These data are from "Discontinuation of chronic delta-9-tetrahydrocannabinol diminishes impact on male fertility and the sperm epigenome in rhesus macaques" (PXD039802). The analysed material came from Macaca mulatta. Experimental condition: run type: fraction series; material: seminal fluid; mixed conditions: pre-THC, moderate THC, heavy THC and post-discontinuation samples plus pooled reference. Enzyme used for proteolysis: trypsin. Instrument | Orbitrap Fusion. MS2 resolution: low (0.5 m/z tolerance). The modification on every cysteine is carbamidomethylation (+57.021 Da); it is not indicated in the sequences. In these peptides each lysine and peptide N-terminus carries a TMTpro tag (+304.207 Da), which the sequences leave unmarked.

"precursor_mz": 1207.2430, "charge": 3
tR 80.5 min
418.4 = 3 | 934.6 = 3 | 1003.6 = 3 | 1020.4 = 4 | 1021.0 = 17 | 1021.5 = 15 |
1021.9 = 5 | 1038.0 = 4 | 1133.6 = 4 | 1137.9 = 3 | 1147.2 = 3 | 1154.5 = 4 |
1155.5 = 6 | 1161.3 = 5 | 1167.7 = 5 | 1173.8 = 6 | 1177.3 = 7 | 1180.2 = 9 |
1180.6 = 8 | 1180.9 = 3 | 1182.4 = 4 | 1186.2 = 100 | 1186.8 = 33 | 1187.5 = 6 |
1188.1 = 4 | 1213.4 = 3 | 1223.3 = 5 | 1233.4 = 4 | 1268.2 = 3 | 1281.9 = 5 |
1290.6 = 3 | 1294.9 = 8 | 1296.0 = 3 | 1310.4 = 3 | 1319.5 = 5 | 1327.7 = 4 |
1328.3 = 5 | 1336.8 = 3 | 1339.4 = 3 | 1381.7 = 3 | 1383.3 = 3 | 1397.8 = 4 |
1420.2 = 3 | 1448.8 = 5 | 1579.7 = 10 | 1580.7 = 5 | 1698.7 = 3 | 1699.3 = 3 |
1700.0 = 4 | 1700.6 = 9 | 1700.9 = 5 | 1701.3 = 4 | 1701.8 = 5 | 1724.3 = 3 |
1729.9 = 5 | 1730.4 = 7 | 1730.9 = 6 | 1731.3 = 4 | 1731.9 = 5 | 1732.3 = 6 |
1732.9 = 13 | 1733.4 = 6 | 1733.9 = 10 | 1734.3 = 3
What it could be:
  LCM[+15.9949]GPSPNLCEPNNKEGYYGYTGAFR (high, 90%)
Modifications: oxidation on M3
Elemental formula: C146[13C]14H241N37[15N]4O48S3
Calculated monoisotopic mass: 3618.7191 Da
Precursor mass error: -3.3 ppm
Intensity explained: 11%
Bond coverage: 6 of 25
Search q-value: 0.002
Neutral mass: 3618.707 Da
Interpreted peaks: 934.6 = y8, 1154.5 = y10, 1021.0 = y15++, 1327.7 = y20++, 418.4 = b1, 1290.6 = b9, 1579.7 = b11, 1580.7 = b11 13C